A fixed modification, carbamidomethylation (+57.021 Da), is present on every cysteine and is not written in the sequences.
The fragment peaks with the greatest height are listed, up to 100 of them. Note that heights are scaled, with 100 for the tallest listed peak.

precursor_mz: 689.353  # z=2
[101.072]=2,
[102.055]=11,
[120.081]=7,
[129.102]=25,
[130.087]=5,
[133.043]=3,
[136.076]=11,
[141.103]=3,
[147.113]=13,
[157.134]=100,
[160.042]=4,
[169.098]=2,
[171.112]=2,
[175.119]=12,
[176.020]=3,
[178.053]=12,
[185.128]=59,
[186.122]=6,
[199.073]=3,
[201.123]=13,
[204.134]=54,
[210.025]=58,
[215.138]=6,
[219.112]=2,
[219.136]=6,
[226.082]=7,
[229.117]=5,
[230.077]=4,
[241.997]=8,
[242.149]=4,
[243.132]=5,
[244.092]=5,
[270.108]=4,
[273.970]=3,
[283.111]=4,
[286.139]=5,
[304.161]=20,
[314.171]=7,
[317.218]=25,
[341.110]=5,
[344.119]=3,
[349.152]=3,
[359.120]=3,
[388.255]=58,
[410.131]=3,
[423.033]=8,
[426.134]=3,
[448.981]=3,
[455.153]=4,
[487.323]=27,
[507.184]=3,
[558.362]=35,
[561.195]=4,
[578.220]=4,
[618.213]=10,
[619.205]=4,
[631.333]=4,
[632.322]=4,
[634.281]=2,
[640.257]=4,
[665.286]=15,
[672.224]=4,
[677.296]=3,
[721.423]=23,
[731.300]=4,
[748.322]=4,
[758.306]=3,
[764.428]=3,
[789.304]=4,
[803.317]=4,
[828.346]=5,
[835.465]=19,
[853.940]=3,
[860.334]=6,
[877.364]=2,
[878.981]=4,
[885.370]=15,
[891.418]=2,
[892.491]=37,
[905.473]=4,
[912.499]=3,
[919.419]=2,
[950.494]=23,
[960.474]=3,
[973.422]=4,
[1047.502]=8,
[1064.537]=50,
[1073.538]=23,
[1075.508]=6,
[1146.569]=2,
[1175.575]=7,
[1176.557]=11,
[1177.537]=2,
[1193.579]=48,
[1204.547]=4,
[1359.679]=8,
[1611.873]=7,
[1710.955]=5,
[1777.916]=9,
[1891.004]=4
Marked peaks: 147.113 y1; 204.134 y2; 317.218 y3; 388.255 y4; 487.323 y5; 558.362 y6; 721.423 y7; 835.465 y8; 950.494 y9; 1064.537 y10; 1193.579 y11; 185.128 b2; 314.171 b3; 129.102 y1-H2O; 130.087 y1-NH3; 186.122 y2-H2O; 1047.502 y10-NH3; 1175.575 y11-H2O; 1176.557 y11-NH3; 640.257 b6-NH3; 803.317 b7-NH3; 973.422 b9-NH3; 157.134 a2; 171.112 int(AV); 215.138 int(LE-CO); 226.082 int(EN-H2O); 230.077 int(ND); 242.149 int(AVA); 243.132 int(LE); 244.092 int(EN); 341.110 int(END-H2O); 344.119 int(NDN); 349.152 int(NYA); 359.120 int(END); 507.184 int(NDNY); 102.055 imm(E); 136.076 imm(Y)
Interpretation: ALENDNYAVALGK
Est. probability: 99%
Modifications: none; Calculated mass: 1376.6936 Da; Matched intensity: 62%; Bonds covered: 11 of 12; Species: Acanthamoeba castellanii; Measured neutral mass: 1376.691 Da; Stretches of unproven order: A1-L2

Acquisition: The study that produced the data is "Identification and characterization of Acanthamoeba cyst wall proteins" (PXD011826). The sample material stems from Acanthamoeba castellanii str. Neff. Conditions of this sample: strain: Neff; material: purified mature cyst walls. The sample was digested using trypsin.